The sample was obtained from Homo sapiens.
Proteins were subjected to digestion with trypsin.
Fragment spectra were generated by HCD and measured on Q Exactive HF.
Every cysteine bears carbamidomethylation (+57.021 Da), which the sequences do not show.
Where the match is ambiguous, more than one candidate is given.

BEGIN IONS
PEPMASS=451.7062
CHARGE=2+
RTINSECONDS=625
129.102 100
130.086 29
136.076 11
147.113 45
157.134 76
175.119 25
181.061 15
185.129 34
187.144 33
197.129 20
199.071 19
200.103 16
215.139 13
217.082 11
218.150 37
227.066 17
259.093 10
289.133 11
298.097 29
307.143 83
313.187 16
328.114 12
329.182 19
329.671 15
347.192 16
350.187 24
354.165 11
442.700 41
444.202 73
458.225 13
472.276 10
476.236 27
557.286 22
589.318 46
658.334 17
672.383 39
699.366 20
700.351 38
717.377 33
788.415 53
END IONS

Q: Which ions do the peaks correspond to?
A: 147.113 y1+ +K; 307.143 y2+ +C; 444.202 y3+ +H; 557.286 y4+ +I; 259.093 b2+ +EE; 129.102 y1-H2O+; 130.086 y1-NH3+; 289.133 y2-H2O+; 328.114 b3-H2O+; 442.700 prec-H2O++

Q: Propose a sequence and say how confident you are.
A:
  EESIHCK [almost certain]
Probably co-isolated: LAQLEEAK/2 at m/z 451.25, with 185.129 b2+; 218.150 y2+; 313.187 b3+; 347.192 y3+; 476.236 y4+; 589.318 y5+; 717.377 y6+; 788.415 y7+